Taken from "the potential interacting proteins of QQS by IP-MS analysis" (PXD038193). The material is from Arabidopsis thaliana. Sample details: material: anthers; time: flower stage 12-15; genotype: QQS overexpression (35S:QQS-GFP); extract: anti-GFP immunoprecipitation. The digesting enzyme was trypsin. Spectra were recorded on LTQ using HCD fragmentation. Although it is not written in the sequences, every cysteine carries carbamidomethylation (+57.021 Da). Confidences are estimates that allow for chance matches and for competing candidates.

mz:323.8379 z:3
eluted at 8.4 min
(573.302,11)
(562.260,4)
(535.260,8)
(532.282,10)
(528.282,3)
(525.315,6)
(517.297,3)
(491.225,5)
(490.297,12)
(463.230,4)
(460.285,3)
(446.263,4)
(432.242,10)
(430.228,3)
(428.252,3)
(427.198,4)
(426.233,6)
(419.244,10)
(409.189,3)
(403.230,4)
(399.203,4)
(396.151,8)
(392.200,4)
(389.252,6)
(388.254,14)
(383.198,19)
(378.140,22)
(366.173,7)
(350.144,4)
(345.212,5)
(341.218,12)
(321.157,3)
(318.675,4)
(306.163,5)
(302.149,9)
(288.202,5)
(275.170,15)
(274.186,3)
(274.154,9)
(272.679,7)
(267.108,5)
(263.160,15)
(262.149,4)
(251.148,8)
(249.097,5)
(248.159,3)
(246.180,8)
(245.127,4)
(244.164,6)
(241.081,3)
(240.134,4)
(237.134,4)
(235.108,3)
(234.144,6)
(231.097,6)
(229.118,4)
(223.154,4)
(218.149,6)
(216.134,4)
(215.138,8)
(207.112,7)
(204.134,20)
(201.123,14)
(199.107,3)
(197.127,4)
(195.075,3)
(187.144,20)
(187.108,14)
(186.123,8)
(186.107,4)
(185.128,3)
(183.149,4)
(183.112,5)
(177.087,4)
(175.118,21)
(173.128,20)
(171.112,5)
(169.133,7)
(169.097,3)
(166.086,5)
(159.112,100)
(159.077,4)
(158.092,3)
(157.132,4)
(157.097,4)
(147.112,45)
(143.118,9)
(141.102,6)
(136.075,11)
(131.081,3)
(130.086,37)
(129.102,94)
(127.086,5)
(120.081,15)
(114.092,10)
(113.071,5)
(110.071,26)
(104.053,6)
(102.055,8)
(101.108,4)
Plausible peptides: {"SVEEHLAGK": "99%"}
Error: -0.9 ppm
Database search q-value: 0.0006
Measured neutral mass: 968.492 Da
Matched peaks:
159.112: a2
129.102: y1-18
147.112: y1
130.086: y1-17
110.071: imm. H
378.140: EEH-18 internal
204.134: y2
383.198: y7-18^2
275.170: y3
263.160: y5^2
187.108: b2
388.254: y4
102.055: imm. E
186.123: y2-18
396.151: EEH internal
525.315: y5
392.200: y7^2
318.675: y6-18^2
101.108: imm. K
169.097: b2-18